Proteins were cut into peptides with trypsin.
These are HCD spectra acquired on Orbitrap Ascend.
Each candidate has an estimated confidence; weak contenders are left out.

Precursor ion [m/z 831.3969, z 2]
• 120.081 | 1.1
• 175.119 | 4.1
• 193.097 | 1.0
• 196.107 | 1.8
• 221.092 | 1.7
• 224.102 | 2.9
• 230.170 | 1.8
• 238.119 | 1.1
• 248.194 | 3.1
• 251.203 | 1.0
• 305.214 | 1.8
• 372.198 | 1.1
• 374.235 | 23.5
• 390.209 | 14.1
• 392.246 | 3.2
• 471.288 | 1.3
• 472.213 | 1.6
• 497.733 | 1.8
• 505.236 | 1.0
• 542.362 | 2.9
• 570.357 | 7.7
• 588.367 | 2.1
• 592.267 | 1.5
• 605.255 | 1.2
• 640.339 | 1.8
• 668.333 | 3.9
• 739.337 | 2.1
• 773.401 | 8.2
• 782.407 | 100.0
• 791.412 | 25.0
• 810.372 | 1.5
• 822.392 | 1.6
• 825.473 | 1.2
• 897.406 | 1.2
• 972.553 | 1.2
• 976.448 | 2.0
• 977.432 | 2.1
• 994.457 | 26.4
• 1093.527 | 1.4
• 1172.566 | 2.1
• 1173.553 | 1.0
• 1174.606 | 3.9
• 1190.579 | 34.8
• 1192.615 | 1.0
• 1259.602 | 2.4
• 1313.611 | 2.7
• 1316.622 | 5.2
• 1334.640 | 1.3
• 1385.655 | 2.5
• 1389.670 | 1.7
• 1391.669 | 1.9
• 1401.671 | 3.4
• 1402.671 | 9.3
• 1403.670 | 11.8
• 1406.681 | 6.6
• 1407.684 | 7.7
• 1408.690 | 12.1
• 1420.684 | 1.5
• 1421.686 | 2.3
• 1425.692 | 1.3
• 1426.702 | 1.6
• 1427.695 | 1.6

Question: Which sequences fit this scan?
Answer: (+304.21)-S(+79.97)PVPSAFSDQSR
ID confidence: 99%

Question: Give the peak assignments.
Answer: 120.081 immonium F, 175.119 y1, 305.214 cleaved tag, 372.198 y3-H2O, 390.209 y3, 471.288 b2-H3PO4, 472.213 b1, 497.733 y9(2+), 505.236 y4, 570.357 b3-H3PO4, 592.267 y5, 605.255 internal PSAFSD, 640.339 a3, 668.333 b3, 739.337 y6, 782.407 prec-H3PO4(2+), 810.372 y7, 822.392 prec-H2O(2+), 825.473 b6-H3PO4, 897.406 y8, 972.553 b7-H3PO4, 976.448 y9-H2O, 977.432 y9-NH3, 994.457 y9, 1093.527 y10, 1172.566 y11-H2O, 1173.553 y11-NH3, 1174.606 b9-H3PO4, 1190.579 y11

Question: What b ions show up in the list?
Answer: b1 and b3.

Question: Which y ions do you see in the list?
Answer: y1, y3, y4, y5, y6, y7, y8, y9, y10 and y11.

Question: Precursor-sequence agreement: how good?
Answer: The calculated m/z comes out at 831.3964, for an error of +0.6 ppm.